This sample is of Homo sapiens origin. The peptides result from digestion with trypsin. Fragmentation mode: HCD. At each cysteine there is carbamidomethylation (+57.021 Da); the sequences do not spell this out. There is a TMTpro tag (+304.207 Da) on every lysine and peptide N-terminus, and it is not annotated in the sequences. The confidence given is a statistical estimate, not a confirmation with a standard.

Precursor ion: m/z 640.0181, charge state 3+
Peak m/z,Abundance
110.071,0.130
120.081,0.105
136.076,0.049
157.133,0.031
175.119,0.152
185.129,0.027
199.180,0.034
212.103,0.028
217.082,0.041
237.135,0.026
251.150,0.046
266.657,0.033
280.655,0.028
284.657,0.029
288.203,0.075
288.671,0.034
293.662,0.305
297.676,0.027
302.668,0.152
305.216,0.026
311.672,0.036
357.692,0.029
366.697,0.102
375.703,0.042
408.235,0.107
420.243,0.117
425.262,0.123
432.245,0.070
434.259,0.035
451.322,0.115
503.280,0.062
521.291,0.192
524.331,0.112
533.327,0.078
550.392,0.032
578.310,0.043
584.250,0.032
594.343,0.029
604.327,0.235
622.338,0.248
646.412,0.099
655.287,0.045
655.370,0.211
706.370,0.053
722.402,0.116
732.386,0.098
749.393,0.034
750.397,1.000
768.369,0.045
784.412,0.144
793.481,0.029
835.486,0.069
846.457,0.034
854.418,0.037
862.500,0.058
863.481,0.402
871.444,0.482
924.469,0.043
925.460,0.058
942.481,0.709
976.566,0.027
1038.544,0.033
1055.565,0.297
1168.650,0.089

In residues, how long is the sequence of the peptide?
Number of residues: 14.

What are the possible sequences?
#1 DTTQLLASEMVHLR (very strong)

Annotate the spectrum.
immonium H: 110.071
internal-LA-CO: 157.133
y1: 175.119
internal-LA: 185.129
internal-SE: 217.082
internal-VH: 237.135
internal-HL: 251.150
y2: 288.203
intact tag: 305.216
y3-NH3: 408.235
b1: 420.243
y3: 425.262
b2-H2O: 503.280
b2: 521.291
y4: 524.331
a3: 594.343
b3-H2O: 604.327
b3: 622.338
y5: 655.370
a4: 722.402
b4-H2O: 732.386
b4: 750.397
y6: 784.412
a5: 835.486
b5-NH3: 846.457
y7-NH3: 854.418
b5: 863.481
y7: 871.444
y8-H2O: 924.469
y8-NH3: 925.460
y8: 942.481
b6: 976.566
y9-NH3: 1038.544
y9: 1055.565
y10: 1168.650

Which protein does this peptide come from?
Calmodulin-regulated spectrin-associated protein 2 (CAMSAP2, Q08AD1), residues 752 to 765.

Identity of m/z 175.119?
For m/z 175.119, the assignment is y1: the last residue (R), charge 1+.

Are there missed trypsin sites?
Missed cleavages: none.

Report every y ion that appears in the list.
y1, y2, y3, y4, y5, y6, y7, y8, y9 and y10.